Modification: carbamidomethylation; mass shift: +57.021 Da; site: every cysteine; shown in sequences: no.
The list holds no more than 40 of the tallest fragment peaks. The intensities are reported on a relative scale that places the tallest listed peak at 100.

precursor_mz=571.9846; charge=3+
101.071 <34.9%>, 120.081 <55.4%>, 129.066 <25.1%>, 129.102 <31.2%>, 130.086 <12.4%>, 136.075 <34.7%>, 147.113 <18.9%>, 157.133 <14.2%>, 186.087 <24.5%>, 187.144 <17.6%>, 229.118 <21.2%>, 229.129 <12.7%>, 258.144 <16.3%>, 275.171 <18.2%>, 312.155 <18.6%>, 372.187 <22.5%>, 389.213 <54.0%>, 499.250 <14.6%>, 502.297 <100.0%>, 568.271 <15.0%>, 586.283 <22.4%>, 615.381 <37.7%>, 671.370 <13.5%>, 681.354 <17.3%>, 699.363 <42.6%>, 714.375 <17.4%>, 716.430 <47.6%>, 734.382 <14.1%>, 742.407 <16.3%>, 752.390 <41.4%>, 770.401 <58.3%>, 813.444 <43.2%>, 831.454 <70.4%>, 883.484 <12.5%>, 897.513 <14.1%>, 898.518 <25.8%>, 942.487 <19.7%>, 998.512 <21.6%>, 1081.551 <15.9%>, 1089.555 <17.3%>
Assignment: [-17.0265]-QTGKTSIAIDTIINQK (99%)
Modifications: cyclisation to pyroglutamate on the N-terminus | Formula: C74H128N20O26 | Theoretical neutral mass: 1712.9309 Da | Precursor error: +0.6 ppm | Intensity explained: 72% | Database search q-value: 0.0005 | Precursor neutral mass: 1712.932 Da | Order not fixed by the main ion series: Q1-T5
Ions assigned: y4 502.30; y7 831.45; b8 770.40; y3 389.21; y6 716.43; y7-H2O 813.44; b7 699.36; b8-H2O 752.39; y5 615.38; imm. Q 101.07; y1-H2O 129.10; y3-NH3 372.19; b6 586.28; b10 998.51; int. ID 229.12; y1 147.11; y2 275.17; b7-H2O 681.35; a8 742.41; y2-NH3 258.14; b11-H2O 1081.55; b6-H2O 568.27; b5 499.25; a7 671.37; b9 883.48; y1-NH3 130.09

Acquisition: Source species: Homo sapiens. Sample details: material: right atrium biopsy; clinical group: mitral valve regurgitation; fraction: 12. Digest: trypsin. Peptides were fragmented with HCD and the spectra were recorded on Q Exactive.